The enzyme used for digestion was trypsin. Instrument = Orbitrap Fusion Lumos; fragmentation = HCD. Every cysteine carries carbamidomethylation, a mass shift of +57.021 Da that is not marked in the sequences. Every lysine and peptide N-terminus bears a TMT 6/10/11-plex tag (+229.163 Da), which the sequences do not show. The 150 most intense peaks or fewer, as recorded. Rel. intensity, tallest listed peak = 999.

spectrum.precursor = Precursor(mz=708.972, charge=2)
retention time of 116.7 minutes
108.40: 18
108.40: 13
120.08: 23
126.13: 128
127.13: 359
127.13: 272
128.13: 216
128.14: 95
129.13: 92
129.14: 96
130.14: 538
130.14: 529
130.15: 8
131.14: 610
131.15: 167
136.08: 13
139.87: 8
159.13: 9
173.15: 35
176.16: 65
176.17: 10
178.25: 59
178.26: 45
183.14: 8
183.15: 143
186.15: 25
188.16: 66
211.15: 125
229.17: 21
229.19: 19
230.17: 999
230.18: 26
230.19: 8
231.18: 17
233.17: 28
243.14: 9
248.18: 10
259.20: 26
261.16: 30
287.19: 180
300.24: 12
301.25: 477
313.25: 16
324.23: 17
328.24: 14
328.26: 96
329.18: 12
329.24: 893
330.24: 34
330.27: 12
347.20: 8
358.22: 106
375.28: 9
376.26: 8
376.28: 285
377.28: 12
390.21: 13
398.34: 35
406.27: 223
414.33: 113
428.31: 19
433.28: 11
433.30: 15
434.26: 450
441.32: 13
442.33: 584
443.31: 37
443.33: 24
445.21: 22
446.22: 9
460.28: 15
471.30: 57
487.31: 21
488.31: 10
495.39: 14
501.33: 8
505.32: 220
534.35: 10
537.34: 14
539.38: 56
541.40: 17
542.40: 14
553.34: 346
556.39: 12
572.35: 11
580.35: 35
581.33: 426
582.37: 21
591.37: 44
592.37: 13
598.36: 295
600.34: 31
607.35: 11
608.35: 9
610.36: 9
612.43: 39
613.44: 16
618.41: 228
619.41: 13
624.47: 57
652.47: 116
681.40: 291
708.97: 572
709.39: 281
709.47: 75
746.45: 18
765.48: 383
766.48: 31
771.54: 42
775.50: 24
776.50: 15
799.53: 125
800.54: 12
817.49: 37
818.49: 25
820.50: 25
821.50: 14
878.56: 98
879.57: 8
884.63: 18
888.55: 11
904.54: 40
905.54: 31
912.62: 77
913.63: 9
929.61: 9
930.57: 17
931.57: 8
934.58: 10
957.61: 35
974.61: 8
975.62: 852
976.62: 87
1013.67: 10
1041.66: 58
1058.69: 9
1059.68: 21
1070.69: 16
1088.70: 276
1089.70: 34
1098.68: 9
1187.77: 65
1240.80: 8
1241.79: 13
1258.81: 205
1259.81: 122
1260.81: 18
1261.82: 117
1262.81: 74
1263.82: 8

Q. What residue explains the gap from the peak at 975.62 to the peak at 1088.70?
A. The separation is 113.08, consistent with leucine or isoleucine (L/I) at residue mass 113.08.

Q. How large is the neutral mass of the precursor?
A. Take the m/z, subtract 1.00728, multiply what remains by 2, and you get 1415.929 Da.

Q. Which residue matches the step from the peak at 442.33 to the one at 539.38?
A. The spacing comes out at 97.05. That corresponds to proline (P), residue mass 97.05.

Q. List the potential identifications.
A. VLPIFLEK (secure, 99%)

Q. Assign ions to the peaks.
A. y1 376.28, y2 505.32, y3 618.41, y4 765.48, y5 878.56, y6 975.62, y7 1088.70, b1 329.24, b2 442.33, b3 539.38, b4 652.47, b5 799.53, b6 912.62, b7 1041.66, y2-H2O 487.31, y6-H2O 957.61, y7-H2O 1070.69, a1 301.25, a2 414.33, a4 624.47, a5 771.54, a6 884.63, a7 1013.67, precursor^2 708.97, int(LP-CO) 183.15, int(LP) 211.15, int(IF-CO) 233.17, int(LE) 243.14, int(IF) 261.16, int(LPI) 324.23, int(PIF) 358.22, int(FLE) 390.21, int(LPIF) 471.30, int(PIFLE) 600.34, immonium F 120.08, tag ion 230.17, reporter ion 126.13, reporter ion 127.13, reporter ion 127.13, reporter ion 128.13, reporter ion 128.14, reporter ion 129.13, reporter ion 129.14, reporter ion 130.14, reporter ion 130.14, reporter ion 130.15, reporter ion 131.14, reporter ion 131.15, tag ion isotope 231.18, b1 isotope 330.24, y1 isotope 377.28, b2 isotope 443.33, y2-H2O isotope 488.31, y3 isotope 619.41, precursor^2 isotope 709.47, y4 isotope 766.48, b5 isotope 800.54, y5 isotope 879.57, b6 isotope 913.63, y6 isotope 976.62, y7 isotope 1089.70

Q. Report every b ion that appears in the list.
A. b1, b2, b3, b4, b5, b6 and b7.